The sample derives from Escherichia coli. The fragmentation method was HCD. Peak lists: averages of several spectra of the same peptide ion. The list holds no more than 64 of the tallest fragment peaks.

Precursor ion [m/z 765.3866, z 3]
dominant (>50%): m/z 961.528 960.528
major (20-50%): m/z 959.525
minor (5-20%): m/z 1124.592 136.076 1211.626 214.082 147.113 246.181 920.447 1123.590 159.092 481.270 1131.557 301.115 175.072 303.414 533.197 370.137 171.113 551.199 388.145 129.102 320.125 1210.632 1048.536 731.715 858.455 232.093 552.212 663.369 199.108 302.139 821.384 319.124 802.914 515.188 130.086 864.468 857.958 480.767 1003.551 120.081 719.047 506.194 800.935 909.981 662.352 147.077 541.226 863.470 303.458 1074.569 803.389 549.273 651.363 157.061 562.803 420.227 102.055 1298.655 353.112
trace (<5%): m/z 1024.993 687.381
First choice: TPGGYTIWN(deam)TGAAWQVTKDVK (0.90)
Mods: deamidation on N9; Theoretical neutral mass: 2293.1379 Da; Share of listed intensity explained: 19%; From protein: Colicin I receptor (cirA, P17315); Residues: 608-628
Annotated peaks:
y1: 147.113
y2: 246.181
y8: 1003.551
y9: 1074.569
y14++: 802.914
y16++: 909.981
y19++: 1048.536
y20+++: 731.715
b2: 199.108
b19++: 1024.993
y1-H2O: 129.102
y1-NH3: 130.086
a2: 171.113
imm. Y: 136.076
imm. W: 159.092